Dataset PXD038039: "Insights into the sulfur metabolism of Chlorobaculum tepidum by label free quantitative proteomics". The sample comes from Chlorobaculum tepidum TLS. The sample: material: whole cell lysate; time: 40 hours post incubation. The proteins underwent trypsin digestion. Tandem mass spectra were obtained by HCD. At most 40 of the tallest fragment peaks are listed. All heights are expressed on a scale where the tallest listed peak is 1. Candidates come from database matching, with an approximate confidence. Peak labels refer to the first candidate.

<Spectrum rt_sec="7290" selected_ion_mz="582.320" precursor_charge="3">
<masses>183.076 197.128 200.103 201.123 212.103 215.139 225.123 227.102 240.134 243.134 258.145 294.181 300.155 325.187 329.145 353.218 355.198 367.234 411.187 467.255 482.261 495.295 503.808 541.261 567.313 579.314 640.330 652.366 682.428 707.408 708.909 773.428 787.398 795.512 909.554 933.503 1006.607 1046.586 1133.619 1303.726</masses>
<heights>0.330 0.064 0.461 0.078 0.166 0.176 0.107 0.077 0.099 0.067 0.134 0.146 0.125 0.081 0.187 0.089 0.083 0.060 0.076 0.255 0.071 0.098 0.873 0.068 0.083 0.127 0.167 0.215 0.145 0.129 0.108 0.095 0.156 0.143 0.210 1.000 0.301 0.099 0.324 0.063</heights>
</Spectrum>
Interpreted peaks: 294.181: y2 +FK | 197.128: y3^2 +V | 579.314: y5 +GE | 707.408: y6 +K | 933.503: y8 +PE | 467.255: y8^2 | 1046.586: y9 +L | 1133.619: y10 +S | 567.313: y10^2 | 1303.726: y12 +GI | 652.366: y12^2 | 708.909: y13^2 +L | 773.428: y14^2 +E | 200.103: b2 +AQ | 329.145: b3 +E | 183.076: b2-17 | 201.123: int IS | 215.139: int EL-28 | 225.123: int EL-18 | 227.102: int PE | 240.134: int EK-18 | 243.134: int EL | 258.145: int EK | 300.155: int ELG | 355.198: int PEK | 541.261: int PEKGE | 640.330: int PEKGEV
Sequence: AQELGISLPEKGEVFK
Estimated confidence: confident
Lower-ranked matches: none close
Monoisotopic mass: 1743.9407 Da
Intensity explained: 66%
Source protein: Citramalate synthase (leuA-1, Q8KES0)
Position in protein: 341-356
Stretches of unproven order: A1-Q2, G5-I6, P9-E10, G12-E13, F15-K16